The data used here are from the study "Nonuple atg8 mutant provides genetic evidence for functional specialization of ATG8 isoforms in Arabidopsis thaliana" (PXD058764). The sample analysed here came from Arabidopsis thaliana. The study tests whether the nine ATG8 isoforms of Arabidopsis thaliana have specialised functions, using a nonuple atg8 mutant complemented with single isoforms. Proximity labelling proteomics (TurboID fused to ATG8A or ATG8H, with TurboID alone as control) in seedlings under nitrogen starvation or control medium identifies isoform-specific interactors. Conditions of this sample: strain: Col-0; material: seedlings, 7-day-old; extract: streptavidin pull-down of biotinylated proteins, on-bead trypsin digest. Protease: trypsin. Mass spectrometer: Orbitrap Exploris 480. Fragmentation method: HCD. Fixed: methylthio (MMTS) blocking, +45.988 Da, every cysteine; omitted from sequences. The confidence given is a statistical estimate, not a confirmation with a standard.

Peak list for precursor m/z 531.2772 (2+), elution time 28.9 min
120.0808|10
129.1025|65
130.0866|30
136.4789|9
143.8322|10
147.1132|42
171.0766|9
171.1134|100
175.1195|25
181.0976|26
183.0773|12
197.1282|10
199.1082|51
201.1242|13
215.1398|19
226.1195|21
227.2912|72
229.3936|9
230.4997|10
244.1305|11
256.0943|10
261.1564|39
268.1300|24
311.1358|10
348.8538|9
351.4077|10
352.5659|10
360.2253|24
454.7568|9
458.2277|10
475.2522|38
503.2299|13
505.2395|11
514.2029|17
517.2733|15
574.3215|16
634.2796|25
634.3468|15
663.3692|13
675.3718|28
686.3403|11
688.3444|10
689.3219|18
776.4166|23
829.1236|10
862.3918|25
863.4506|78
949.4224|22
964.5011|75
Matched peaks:
mz,ion
147.11,y1 +K
261.16,y2 +N
360.23,y3 +V
475.25,y4 +D
574.32,y5 +V
675.37,y6 +T
776.42,y7 +T
863.45,y8 +S
964.50,y9 +T
199.11,b2 +PT
129.10,y1-H2O
130.09,y1-NH3
244.13,y2-NH3
458.23,y4-NH3
181.10,b2-H2O
268.13,b3-H2O
171.11,a2
201.12,internal TV
Possible sequences:
* PTSTTVDVNK [0.99]
Modifications: none
Intensity explained: 59%
Bond coverage: 9 of 9
Observed mass: 1060.540 Da
Residues the ladder does not order: none